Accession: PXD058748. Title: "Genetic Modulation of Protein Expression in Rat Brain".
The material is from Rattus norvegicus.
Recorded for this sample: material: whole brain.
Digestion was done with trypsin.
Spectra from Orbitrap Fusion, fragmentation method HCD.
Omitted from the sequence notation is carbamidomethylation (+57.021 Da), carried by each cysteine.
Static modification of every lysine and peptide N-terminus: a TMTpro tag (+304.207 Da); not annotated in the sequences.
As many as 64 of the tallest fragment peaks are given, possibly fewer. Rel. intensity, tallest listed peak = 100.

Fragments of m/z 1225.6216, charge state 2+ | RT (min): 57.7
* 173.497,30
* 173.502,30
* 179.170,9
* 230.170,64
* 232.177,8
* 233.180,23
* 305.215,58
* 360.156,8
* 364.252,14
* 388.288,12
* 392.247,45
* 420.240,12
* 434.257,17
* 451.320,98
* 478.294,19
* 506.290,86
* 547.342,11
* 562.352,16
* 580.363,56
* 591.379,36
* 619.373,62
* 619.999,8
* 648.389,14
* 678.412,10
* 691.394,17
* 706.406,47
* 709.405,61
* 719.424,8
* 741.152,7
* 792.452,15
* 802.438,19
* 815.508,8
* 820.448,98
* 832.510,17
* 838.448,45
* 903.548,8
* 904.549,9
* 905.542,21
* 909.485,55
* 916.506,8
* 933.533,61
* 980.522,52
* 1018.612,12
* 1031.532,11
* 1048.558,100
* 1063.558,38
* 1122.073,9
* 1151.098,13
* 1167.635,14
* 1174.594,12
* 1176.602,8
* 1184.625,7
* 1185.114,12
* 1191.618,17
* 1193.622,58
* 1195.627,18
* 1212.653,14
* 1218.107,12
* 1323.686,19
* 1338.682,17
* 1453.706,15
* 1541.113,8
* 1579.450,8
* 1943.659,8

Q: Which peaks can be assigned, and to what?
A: 451.32 = y1 +K; 580.36 = y2 +E; 709.41 = y3 +E; 838.45 = y4 +E; 909.49 = y5 +A; 980.52 = y6 +A; 392.25 = b1 +S; 506.29 = b2 +N; 619.37 = b3 +L; 706.41 = b4 +S; 820.45 = b5 +N; 933.53 = b6 +I; 1048.56 = b7 +D; 1195.63 = b8 +F; 1323.69 = b9 +Q; 562.35 = y2-H2O; 691.39 = y3-H2O; 1063.56 = y7-CH4SO; 1191.62 = y8-CH4SO; 1338.68 = y9-CH4SO; 802.44 = b5-H2O; 916.51 = b6-NH3; 1031.53 = b7-NH3; 1453.71 = b10-NH3; 364.25 = a1; 478.29 = a2; 591.38 = a3; 678.41 = a4; 792.45 = a5; 905.54 = a6; 1167.64 = a8; 1193.62 = p-CH4SO(2+); 305.22 = intact tag

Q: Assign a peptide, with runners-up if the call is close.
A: SNLSNIDFQM[Oxidation]AAEEEK
Probability correct: 99%
Lower-ranked matches: n/a